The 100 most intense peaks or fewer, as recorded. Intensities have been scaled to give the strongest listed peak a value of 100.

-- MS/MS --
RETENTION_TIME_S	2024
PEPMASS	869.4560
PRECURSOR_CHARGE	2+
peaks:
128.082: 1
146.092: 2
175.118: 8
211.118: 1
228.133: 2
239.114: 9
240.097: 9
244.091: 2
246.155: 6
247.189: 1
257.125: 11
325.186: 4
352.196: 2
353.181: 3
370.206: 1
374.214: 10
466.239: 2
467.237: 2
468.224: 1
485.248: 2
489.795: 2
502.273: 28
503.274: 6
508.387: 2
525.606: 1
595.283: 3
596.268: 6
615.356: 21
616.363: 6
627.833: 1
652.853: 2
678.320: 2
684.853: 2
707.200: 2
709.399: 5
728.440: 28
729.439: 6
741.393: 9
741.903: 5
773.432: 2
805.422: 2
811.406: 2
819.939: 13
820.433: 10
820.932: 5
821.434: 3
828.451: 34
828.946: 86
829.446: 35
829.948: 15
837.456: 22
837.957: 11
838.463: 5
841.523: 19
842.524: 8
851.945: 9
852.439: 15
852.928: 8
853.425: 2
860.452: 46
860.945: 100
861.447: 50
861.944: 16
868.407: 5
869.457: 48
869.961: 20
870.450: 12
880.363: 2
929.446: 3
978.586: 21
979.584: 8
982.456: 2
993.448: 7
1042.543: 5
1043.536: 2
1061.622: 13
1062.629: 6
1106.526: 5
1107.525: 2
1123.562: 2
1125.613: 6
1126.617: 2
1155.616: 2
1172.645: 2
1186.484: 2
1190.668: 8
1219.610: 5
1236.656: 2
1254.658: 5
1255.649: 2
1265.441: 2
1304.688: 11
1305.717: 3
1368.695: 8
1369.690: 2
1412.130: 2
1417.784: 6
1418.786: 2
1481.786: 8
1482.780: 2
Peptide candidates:
1. QQINEM(ox)HLLIQQAR, firm
Modified residues: oxidation on M6; Formula: C73H124N24O23S; Monoisotopic mass: 1736.8992 Da; Precursor mass error: -1.0 ppm; Explained intensity: 68%; Bond coverage: 13 of 13; Taxon: Homo sapiens; Measured neutral mass: 1736.897 Da; Order not shown by the fragments: none
Marked peaks: 175.118 is y1, 246.155 is y2, 374.214 is y3, 502.273 is y4, 615.356 is y5, 728.440 is y6, 841.523 is y7, 978.586 is y8, 489.795 is y8++, 1125.613 is y9, 1254.658 is y10, 627.833 is y10++, 1368.695 is y11, 684.853 is y11++, 1481.786 is y12, 741.393 is y12++, 805.422 is y13++, 257.125 is b2, 370.206 is b3, 1123.562 is b9, 485.248 is y4-NH3, 1061.622 is y9-CH4SO, 1190.668 is y10-CH4SO, 652.853 is y11-CH4SO++, 1417.784 is y12-CH4SO, 709.399 is y12-CH4SO++, 773.432 is y13-CH4SO++, 239.114 is b2-H2O, 240.097 is b2-NH3, 352.196 is b3-H2O, 353.181 is b3-NH3, 466.239 is b4-H2O, 595.283 is b5-H2O, 596.268 is b5-NH3, 880.363 is b7-NH3, 993.448 is b8-NH3, 1106.526 is b9-NH3, 1172.645 is b10-CH4SO, 1219.610 is b10-NH3, 837.456 is precursor-CH4SO++, 860.452 is precursor-H2O++, 860.945 is precursor-NH3++, 869.457 is precursor++, 228.133 is int(IN), 244.091 is int(NE), 503.274 is y4 isotope, 616.363 is y5 isotope, 729.439 is y6 isotope, 837.957 is precursor-CH4SO++ isotope, 838.463 is precursor-CH4SO++ 2nd isotope, 842.524 is y7 isotope, 861.447 is precursor-NH3++ isotope, 861.944 is precursor-NH3++ 2nd isotope, 869.961 is precursor++ isotope, 979.584 is y8 isotope, 1062.629 is y9-CH4SO isotope, 1107.525 is b9-NH3 isotope, 1126.617 is y9 isotope, 1369.690 is y11 isotope, 1418.786 is y12-CH4SO isotope, 1482.780 is y12 isotope

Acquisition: Source organism: Homo sapiens. Cleaved with trypsin. Fragmentation used: HCD.